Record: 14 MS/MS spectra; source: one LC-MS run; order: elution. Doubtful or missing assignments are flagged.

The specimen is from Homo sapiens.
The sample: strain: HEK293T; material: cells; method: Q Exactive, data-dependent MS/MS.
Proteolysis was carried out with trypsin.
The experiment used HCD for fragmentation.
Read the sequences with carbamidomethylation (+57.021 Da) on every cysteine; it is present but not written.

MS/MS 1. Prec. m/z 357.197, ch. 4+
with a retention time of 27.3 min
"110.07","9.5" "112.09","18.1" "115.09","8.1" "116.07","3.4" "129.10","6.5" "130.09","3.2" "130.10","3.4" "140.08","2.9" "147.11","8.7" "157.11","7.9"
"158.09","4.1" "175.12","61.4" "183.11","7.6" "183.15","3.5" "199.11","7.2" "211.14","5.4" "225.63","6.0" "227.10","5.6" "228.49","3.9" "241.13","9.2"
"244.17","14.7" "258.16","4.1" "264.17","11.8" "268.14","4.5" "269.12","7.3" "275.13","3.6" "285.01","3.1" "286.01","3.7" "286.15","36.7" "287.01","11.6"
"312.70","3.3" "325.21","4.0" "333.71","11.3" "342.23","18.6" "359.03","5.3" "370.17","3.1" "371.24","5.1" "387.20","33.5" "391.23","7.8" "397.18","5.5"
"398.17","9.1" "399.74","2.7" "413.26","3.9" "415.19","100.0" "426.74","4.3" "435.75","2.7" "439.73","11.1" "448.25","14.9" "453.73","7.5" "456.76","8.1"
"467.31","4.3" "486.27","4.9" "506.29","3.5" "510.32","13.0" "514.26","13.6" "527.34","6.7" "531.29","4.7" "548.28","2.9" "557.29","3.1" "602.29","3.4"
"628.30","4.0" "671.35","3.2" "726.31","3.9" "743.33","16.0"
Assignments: 175.12: y1 +R, 527.34: y4 +PVR, 264.17: y4²⁺, 342.23: y5²⁺ +R, 228.49: y5³⁺, 399.74: y6²⁺ +D, 456.76: y7²⁺ +N, 506.29: y8²⁺ +V, 286.15: b2 +RE, 415.19: b3 +E, 514.26: b4 +V, 628.30: b5 +N, 743.33: b6 +D, 548.28: b9²⁺ +RPV, 157.11: y1-H2O, 158.09: y1-NH3, 413.26: y3-NH3, 510.32: y4-NH3, 333.71: y5-NH3²⁺, 391.23: y6-NH3²⁺, 448.25: y7-NH3²⁺, 268.14: b2-H2O, 269.12: b2-NH3, 397.18: b3-H2O, 398.17: b3-NH3, 726.31: b6-NH3, 258.16: a2, 387.20: a3, 486.27: a4, 112.09: imm R-NH3
Peptide call: REEVNDRPVRR
Confidence: 0.99
Order taken from the database: R1-E2, P8-V9

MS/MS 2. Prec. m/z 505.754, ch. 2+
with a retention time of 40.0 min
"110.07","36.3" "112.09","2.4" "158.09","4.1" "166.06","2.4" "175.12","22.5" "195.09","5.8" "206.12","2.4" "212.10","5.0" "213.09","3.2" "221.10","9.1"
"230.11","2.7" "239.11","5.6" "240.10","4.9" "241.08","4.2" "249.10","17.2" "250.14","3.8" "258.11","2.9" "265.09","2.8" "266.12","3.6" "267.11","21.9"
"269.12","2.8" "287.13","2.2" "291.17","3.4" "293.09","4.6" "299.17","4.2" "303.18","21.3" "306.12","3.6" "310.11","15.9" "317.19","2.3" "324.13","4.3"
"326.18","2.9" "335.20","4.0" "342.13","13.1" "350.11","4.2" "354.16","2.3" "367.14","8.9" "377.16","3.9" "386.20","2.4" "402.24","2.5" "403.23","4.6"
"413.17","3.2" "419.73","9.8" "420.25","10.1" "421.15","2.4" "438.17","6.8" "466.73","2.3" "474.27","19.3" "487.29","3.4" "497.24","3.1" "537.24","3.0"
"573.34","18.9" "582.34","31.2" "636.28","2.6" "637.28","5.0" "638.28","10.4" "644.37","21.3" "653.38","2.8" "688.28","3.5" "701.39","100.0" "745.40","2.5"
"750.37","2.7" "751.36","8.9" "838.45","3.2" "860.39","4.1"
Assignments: 175.12: y1 +R, 403.23: y3 +VE, 474.27: y4 +A, 573.34: y5 +V, 644.37: y6 +A, 701.39: y7 +G, 838.45: y8 +H, 419.73: y8²⁺, 310.11: b2 +[Carbamyl]-EH, 367.14: b3 +G, 438.17: b4 +A, 537.24: b5 +V, 269.12: b5²⁺, 158.09: y1-NH3, 287.13: y2-NH3, 386.20: y3-NH3, 497.24: parent-NH3²⁺, 195.09: internal HG, 266.12: internal HGA, 299.17: internal GAVA, 110.07: imm H, 112.09: imm R-NH3
Peptide call: [Carbamyl]-EHGAVAVER
Confidence: 0.99
Order taken from the database: V7-E8

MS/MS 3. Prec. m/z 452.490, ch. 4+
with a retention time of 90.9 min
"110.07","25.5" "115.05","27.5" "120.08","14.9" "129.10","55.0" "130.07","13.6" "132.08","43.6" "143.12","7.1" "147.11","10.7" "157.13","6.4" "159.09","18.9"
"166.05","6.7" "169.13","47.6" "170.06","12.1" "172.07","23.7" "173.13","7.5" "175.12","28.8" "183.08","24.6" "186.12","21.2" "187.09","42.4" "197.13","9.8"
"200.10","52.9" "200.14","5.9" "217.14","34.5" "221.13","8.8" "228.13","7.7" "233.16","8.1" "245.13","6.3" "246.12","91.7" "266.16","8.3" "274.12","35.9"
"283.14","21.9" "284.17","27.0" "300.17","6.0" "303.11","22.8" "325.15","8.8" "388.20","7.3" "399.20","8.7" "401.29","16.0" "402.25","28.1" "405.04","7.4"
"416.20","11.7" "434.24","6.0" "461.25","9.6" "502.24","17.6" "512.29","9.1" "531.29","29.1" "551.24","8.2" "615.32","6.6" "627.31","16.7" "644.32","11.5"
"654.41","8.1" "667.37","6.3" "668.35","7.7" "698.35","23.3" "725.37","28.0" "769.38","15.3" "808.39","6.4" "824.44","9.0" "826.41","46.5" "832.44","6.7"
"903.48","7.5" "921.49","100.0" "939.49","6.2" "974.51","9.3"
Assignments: 175.12: y1 +R, 402.25: y4 +GGL, 531.29: y5 +E, 668.35: y6 +H, 725.37: y7 +G, 824.44: y8 +V, 921.49: y9 +P, 461.25: y9²⁺, 667.37: y13²⁺, 274.12: b2 +SW, 903.48: y9-H2O, 246.12: a2, 228.13: internal GGL, 300.17: internal NGK, 110.07: imm H, 159.09: imm W
Peptide call: SWAQLNGKPVGHEGGLR via the M+1 peak
Confidence: 0.90
Order taken from the database: S1-W2, A3-Q4, L5-K8, G14-L16

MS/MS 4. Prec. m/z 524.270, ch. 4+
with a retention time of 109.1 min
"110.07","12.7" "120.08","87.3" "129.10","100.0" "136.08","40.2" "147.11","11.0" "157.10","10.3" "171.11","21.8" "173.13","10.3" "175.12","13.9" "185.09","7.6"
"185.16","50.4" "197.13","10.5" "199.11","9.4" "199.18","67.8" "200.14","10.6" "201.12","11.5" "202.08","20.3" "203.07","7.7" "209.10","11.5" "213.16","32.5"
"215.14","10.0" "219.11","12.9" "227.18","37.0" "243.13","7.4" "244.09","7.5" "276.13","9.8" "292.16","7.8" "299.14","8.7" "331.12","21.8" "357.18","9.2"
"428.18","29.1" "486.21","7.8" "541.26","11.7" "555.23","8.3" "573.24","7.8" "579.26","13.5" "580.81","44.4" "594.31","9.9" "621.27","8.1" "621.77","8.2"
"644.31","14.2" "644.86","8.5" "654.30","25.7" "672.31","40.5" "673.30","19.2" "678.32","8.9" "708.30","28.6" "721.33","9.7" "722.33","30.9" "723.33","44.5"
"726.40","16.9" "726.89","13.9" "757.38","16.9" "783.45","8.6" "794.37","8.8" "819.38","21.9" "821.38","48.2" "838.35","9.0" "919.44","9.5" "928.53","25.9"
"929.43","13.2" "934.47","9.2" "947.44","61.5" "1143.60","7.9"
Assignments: 175.12: y1 +R, 594.31: y5, 723.33: y6 +E, 794.37: y7 +A, 580.81: y10²⁺ +PLR, 644.86: y11²⁺ +K, 726.40: y12²⁺ +Y, 199.11: b2 +TP, 934.47: b8, 1143.60: y10-NH3, 171.11: a2, 120.08: imm F, 136.08: imm Y
Peptide call: TPSN[Deamidated]ELYKPLRAEGTNFR
Confidence: 0.90
Order taken from the database: T1-P2, S3-L6, P9-R11, G14-F17

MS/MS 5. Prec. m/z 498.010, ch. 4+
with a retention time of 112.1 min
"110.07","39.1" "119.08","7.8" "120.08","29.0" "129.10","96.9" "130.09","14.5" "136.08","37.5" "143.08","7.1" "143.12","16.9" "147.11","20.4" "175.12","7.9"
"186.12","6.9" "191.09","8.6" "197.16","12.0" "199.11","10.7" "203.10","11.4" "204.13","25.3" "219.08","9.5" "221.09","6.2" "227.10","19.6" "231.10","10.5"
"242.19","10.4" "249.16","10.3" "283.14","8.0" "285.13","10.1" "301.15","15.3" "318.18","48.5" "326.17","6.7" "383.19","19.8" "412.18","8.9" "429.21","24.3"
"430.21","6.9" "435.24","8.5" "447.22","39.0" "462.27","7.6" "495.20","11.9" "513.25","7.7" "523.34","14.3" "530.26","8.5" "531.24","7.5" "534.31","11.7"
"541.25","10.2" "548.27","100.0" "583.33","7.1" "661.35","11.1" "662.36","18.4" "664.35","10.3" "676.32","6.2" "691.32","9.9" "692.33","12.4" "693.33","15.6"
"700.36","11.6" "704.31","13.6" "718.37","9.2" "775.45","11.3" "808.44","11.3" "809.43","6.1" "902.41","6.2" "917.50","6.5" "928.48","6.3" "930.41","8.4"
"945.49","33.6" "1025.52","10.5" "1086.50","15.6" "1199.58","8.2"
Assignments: 147.11: y1 +K, 204.13: y2 +G, 318.18: y3 +N, 447.22: y4 +E, 548.27: y5 +T, 718.37: y7 +GL, 242.19: b2 +KL, 462.27: b4 +YG, 808.44: b7 +AQF, 945.49: b8 +H, 664.35: b12²⁺, 129.10: y1-H2O, 130.09: y1-NH3, 186.12: y2-H2O, 301.15: y3-NH3, 429.21: y4-H2O, 530.26: y5-H2O, 531.24: y5-NH3, 700.36: y7-H2O, 1025.52: b9-NH3, 917.50: a8, 199.11: internal PE-CO, 203.10: internal TE-CO, 221.09: internal YG, 227.10: internal PE, 231.10: internal TE, 285.13: internal FH, 326.17: internal PEV, 383.19: internal PEVG, 110.07: imm H, 120.08: imm F, 136.08: imm Y
Peptide call: KLYGAQFHPEVGLTENGK via the M+1 peak
Confidence: 0.90
Order taken from the database: K1-L2, Y3-G4, A5-F7, P9-V11

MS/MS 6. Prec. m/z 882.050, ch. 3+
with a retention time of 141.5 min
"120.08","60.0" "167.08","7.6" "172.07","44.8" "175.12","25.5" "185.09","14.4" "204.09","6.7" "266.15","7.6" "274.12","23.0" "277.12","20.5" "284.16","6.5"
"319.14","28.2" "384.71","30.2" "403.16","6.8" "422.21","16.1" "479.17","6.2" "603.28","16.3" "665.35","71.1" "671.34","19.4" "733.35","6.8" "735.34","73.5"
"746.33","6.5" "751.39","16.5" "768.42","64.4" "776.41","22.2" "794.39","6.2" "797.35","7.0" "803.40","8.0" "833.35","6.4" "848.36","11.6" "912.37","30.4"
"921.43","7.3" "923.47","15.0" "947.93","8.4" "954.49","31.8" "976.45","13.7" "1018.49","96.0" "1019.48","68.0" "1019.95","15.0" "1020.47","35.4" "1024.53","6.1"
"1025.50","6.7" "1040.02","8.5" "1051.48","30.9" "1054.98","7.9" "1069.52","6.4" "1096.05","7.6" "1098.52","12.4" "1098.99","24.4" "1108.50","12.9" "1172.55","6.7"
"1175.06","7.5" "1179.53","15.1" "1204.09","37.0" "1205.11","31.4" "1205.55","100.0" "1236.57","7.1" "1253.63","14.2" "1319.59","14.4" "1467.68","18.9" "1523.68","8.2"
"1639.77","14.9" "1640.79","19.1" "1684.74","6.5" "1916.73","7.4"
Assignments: 175.12: y1 +R, 665.35: y6, 794.39: y7 +E, 1051.48: y9 +PC, 1108.50: y10 +G, 1205.55: y11 +P, 603.28: y11²⁺, 947.93: y17²⁺, 976.45: y18²⁺ +G, 1019.95: y19²⁺ +S, 1098.99: y21²⁺ +SA, 172.07: b2 +GN, 319.14: b3 +F, 120.08: imm F
Peptide call: GNFESASGPLCGFN[Deamidated]PGPCEPGAQHR
Confidence: 0.99
Order taken from the database: G1-N2, S5-A6, P9-N14, P17-C18, P20-H24

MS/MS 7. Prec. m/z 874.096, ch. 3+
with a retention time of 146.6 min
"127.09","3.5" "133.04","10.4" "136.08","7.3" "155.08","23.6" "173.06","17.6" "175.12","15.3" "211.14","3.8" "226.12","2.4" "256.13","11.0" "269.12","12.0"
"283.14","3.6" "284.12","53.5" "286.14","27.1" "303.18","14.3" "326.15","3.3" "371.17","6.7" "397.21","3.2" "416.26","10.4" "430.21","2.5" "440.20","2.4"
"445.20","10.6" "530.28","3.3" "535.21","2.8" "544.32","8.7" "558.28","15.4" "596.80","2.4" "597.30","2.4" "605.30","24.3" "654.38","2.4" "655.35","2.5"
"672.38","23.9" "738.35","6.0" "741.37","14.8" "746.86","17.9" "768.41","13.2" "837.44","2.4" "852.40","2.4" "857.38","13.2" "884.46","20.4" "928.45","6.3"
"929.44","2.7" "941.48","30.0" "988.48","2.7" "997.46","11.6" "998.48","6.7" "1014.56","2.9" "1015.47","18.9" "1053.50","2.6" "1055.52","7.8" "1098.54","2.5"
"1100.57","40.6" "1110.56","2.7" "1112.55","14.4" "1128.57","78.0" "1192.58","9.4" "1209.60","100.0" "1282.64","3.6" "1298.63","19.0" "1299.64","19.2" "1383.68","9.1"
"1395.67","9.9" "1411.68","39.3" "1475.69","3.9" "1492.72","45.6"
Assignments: 175.12: y1 +R, 303.18: y2 +Q, 416.26: y3 +L, 544.32: y4 +Q, 672.38: y5 +Q, 884.46: y7 +PD, 941.48: y8 +G, 1055.52: y9 +N, 1112.55: y10 +G, 1209.60: y11 +P, 605.30: y11²⁺, 1395.67: y13 +GE, 1492.72: y14 +P, 746.86: y14²⁺, 445.20: b4, 558.28: b5 +L, 768.41: b7 +PL, 928.45: b8 +C, 1015.47: b9 +S, 1128.57: b10 +L, 1282.64: b12 +PG, 1411.68: b13 +E, 655.35: y5-NH3, 1192.58: y11-NH3, 596.80: y11-NH3²⁺, 1475.69: y14-NH3, 738.35: y14-NH3²⁺, 997.46: b9-H2O, 1110.56: b10-H2O, 530.28: a5, 1100.57: a10, 1383.68: a13, 127.09: internal PG-CO, 155.08: internal PG, 211.14: internal LP, 269.12: internal PGN, 284.12: internal PGE, 326.15: internal PGNG, 371.17: internal PLC, 397.21: internal LPGE, 133.04: imm C(cam), 597.30: y11-NH3²⁺ M+1
Peptide call: GACRLPLCSLPGEPGNGPDQQLQR
Confidence: 0.99
Order taken from the database: G1-R4, P6-L7, P18-D19

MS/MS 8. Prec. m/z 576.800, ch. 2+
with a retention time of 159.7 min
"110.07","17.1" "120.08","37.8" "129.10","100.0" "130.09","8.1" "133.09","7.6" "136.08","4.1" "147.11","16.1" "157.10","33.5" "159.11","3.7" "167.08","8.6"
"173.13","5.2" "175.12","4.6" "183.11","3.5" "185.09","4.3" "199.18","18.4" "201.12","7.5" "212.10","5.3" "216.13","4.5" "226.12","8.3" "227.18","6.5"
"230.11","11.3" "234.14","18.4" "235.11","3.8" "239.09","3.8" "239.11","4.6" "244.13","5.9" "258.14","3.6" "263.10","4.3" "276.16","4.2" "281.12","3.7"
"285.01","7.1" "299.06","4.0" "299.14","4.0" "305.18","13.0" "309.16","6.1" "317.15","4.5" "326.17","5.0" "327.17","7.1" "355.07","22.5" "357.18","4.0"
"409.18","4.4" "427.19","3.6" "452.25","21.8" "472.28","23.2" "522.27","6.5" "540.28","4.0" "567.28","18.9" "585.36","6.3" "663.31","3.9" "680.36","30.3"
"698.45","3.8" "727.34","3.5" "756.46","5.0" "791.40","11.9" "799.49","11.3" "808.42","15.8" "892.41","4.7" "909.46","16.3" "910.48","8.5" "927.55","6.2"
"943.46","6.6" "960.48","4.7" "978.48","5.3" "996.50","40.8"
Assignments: 147.11: y1 +K, 234.14: y2 +S, 305.18: y3 +A, 452.25: y4 +F, 567.28: y5 +D, 680.36: y6 +L, 808.42: y7 +Q, 909.46: y8 +T, 996.50: y9 +S, 157.10: b1 +[Carbamyl]-I, 244.13: b2 +S, 130.09: y1-NH3, 791.40: y7-NH3, 978.48: y9-H2O, 226.12: b2-H2O, 327.17: b3-H2O, 129.10: a1, 216.13: a2, 212.10: internal TQ-H2O, 230.11: internal TQ, 235.11: internal DF-CO, 263.10: internal DF, 299.14: internal STQ-H2O, 317.15: internal STQ, 357.18: internal QLD, 120.08: imm F
Peptide call: [Carbamyl]-ISTQLDFASK
Confidence: 0.99
Order taken from the database: none

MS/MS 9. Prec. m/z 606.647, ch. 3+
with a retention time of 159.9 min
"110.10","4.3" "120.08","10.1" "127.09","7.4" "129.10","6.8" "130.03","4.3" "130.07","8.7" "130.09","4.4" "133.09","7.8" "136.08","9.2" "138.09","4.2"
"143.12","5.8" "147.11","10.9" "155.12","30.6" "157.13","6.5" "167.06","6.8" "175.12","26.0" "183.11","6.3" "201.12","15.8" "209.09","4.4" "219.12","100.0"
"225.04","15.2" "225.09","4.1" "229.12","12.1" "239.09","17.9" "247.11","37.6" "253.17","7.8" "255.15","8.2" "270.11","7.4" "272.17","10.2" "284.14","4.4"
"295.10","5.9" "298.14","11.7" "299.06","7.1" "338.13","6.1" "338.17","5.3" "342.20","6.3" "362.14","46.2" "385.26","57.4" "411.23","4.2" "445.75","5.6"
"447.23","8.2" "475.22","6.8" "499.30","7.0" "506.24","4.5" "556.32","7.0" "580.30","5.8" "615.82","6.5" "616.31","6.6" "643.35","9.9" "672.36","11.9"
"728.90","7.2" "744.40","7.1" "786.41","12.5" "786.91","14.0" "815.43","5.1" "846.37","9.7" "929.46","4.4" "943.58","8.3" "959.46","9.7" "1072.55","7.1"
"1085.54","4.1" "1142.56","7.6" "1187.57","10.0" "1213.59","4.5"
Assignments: 175.12: y1 +R, 272.17: y2 +P, 385.26: y3 +L, 445.75: y7²⁺, 580.30: y10²⁺ +GPD, 615.82: y11²⁺ +A, 672.36: y12²⁺ +L, 728.90: y13²⁺ +I, 786.41: y14²⁺ +D, 247.11: b2 +M[Oxidation]V, 362.14: b3 +D, 475.22: b4 +I, 255.15: y2-NH3, 1085.54: y9-NH3, 1142.56: y10-NH3, 183.11: b2-CH4SO, 298.14: b3-CH4SO, 411.23: b4-CH4SO, 219.12: a2, 447.23: a4, 201.12: internal DI-CO, 229.12: internal DI, 270.11: internal GPD, 342.20: internal DIL, 506.24: internal DAYR, 136.08: imm Y, 786.91: y14²⁺ M+1
Peptide call: M[Oxidation]VDILAGPDAYRDLPR
Confidence: 0.99
Order taken from the database: M1-V2, G7-D9, A10-D13

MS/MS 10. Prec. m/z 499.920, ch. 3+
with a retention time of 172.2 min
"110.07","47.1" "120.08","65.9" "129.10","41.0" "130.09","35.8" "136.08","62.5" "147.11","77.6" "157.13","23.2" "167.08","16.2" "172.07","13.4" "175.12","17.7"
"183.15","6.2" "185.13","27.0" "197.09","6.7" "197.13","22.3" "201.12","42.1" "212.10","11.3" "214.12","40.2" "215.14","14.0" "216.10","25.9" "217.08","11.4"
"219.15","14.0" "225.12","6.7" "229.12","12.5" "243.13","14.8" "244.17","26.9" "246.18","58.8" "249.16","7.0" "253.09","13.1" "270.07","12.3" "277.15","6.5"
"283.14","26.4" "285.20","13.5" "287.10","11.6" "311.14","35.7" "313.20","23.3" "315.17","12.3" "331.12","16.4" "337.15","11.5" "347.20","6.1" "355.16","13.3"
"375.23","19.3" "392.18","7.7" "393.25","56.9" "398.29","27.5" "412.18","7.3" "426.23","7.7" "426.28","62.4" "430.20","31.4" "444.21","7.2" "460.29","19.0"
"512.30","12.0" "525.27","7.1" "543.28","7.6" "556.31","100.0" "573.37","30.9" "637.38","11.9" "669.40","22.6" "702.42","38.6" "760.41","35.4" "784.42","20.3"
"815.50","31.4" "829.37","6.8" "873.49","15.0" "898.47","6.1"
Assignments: 147.11: y1 +K, 246.18: y2 +V, 393.25: y3 +F, 197.13: y3²⁺, 556.31: y4 +Y, 669.40: y5 +L, 784.42: y6 +D, 898.47: y7 +N, 214.12: b2 +VN, 315.17: b3 +T, 430.20: b4 +D, 543.28: b5 +L, 829.37: b8 +GND, 129.10: y1-H2O, 130.09: y1-NH3, 197.09: b2-NH3, 412.18: b4-H2O, 525.27: b5-H2O, 172.07: internal GN, 201.12: internal DL-CO, 216.10: internal NT, 217.08: internal TD, 229.12: internal DL, 249.16: internal LY-CO, 277.15: internal LY, 283.14: internal YF-CO, 287.10: internal GND, 311.14: internal YF, 331.12: internal NTD, 392.18: internal DLY, 444.21: internal NTDL, 120.08: imm F, 136.08: imm Y
Peptide call: VNTDLGNDLYFVK
Confidence: 0.90
Order taken from the database: V1-N2

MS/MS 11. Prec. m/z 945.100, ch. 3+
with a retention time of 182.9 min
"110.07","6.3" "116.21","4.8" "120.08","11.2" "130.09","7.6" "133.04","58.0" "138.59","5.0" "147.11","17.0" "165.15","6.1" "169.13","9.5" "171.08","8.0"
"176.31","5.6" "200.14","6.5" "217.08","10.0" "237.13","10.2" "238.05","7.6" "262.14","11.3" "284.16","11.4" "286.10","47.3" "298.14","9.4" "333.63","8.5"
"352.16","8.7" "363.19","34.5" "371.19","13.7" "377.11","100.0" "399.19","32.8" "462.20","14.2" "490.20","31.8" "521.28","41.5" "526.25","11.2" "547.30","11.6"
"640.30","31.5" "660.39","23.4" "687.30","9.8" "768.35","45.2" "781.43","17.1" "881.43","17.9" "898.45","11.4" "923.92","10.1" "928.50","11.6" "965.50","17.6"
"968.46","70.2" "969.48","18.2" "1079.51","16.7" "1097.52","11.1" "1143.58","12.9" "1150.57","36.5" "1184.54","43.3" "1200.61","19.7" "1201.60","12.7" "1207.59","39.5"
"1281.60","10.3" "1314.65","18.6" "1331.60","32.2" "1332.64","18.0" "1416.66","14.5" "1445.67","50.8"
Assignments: 147.11: y1 +K, 262.14: y2 +D, 363.19: y3 +T, 526.25: y4 +Y, 640.30: y5 +N, 768.35: y6 +Q, 881.43: y7 +I, 968.46: y8 +S, 1097.52: y9 +E, 1184.54: y10 +S, 1331.60: y11 +F, 1445.67: y12 +N, 217.08: b2 +TD, 377.11: b3 +C, 490.20: b4 +L, 130.09: y1-NH3, 1079.51: y9-H2O, 462.20: a4, 284.16: internal PVS, 371.19: internal PVSS, 120.08: imm F, 133.04: imm C(cam)
Peptide call: TDCLPVSSTAQ[Deamidated]NINFSESIQNYTDK
Confidence: 0.50
Runners-up: TDCLPVSSTAQN[Deamidated]INFSESIQNYTDK - 0.40

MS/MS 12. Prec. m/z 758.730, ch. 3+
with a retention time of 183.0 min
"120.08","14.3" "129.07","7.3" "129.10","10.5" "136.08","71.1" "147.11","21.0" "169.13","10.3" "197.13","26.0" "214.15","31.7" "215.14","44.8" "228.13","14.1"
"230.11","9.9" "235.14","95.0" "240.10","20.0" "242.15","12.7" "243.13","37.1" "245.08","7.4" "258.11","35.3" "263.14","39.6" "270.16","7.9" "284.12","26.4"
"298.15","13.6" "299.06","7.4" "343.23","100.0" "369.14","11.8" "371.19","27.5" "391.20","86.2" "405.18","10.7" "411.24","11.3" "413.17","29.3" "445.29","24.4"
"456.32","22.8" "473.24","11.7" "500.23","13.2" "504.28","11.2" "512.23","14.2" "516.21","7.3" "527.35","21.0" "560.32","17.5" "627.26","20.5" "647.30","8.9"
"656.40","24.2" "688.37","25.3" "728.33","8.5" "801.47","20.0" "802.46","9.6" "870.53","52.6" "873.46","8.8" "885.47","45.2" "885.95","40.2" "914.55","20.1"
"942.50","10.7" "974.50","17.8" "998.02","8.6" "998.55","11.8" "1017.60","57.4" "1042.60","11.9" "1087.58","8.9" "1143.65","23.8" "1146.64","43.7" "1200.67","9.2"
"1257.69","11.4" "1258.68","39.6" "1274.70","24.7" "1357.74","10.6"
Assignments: 147.11: y1 +K, 445.29: y4 +AAR, 560.32: y5 +D, 688.37: y6 +Q, 914.55: y8 +LL, 1042.60: y9 +Q, 1143.65: y10 +T, 1258.68: y11 +D, 1357.74: y12 +V, 263.14: b2 +YV, 391.20: b3 +Q, 504.28: b4 +L, 129.10: y1-H2O, 235.14: a2, 258.11: internal DAA, 284.12: internal PAD, 413.17: internal PADE, 512.23: internal PADEV, 627.26: internal PADEVD, 136.08: imm Y
Peptide call: YVQLPADEVDTQLLQDAARK via the M+1 peak
Confidence: 0.90
Order taken from the database: Y1-V2, P5-E8, A17-R19

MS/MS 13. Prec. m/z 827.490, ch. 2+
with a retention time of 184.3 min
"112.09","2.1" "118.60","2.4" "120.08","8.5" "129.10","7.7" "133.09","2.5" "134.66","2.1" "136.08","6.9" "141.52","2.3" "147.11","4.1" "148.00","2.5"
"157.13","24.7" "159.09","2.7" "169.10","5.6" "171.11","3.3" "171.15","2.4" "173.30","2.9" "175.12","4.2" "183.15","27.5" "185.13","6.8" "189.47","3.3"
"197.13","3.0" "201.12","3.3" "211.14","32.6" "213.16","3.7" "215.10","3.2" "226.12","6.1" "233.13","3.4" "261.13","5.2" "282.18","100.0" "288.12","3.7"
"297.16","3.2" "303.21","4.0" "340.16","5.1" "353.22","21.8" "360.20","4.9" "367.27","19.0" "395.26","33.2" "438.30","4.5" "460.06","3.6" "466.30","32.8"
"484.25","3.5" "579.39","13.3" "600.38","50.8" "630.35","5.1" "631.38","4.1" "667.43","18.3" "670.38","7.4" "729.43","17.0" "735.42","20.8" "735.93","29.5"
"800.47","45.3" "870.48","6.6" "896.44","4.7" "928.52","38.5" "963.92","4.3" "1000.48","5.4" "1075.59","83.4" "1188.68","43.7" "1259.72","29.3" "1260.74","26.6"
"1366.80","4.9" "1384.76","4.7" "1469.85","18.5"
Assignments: 147.11: y1 +K, 303.21: y2 +R, 600.38: y5 +PTV, 729.43: y6 +E, 800.47: y7 +A, 928.52: y8 +Q, 1075.59: y9 +F, 1188.68: y10 +I, 1259.72: y11 +A, 630.35: y11²⁺, 1469.85: y13 +PL, 735.42: y13²⁺, 185.13: b2 +AI, 282.18: b3 +P, 395.26: b4 +L, 466.30: b5 +A, 579.39: b6 +I, 129.10: y1-H2O, 157.13: a2, 367.27: a4, 438.30: a5, 183.15: internal IP-CO, 201.12: internal TV, 211.14: internal IP, 112.09: imm R-NH3, 120.08: imm F, 735.93: y13²⁺ M+1
Peptide call: AIPLAIFQAEPTVRK
Confidence: 0.99
Order taken from the database: A1-I2, P11-V13

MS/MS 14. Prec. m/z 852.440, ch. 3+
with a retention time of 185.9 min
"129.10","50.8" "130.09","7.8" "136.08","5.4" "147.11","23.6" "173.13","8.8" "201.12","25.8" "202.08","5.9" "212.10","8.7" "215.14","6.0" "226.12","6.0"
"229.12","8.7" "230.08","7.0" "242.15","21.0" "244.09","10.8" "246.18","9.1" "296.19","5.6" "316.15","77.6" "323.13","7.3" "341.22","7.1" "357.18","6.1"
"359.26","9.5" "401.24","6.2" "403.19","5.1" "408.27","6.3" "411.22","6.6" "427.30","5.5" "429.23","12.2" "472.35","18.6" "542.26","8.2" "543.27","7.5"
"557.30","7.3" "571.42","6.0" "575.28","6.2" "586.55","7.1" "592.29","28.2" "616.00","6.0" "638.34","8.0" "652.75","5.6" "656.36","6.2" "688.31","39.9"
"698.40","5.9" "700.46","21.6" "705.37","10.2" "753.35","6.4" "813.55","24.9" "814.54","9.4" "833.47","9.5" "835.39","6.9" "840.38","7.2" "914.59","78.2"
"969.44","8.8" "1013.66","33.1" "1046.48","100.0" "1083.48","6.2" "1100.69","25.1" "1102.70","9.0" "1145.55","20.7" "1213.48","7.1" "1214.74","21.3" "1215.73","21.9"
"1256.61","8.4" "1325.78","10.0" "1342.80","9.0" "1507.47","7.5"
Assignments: 147.11: y1 +K, 246.18: y2 +V, 359.26: y3 +L, 472.35: y4 +L, 571.42: y5 +V, 700.46: y6 +E, 813.55: y7 +L, 914.59: y8 +T, 1013.66: y9 +V, 1100.69: y10 +S, 1214.74: y11 +N, 1342.80: y12 +Q, 230.08: b2 +ND, 542.26: b5 +KPS, 753.35: b7 +PN, 840.38: b8 +S, 969.44: b9 +E, 1083.48: b10 +N, 129.10: y1-H2O, 130.09: y1-NH3, 1325.78: y12-NH3, 202.08: a2, 401.24: internal SVTL, 1215.73: y11 M+1
Peptide call: NDKPSPNSENEQNSVTLEVLLVK via the M+1 peak
Confidence: 0.90
Order taken from the database: N1-D2, K3-S5, P6-N7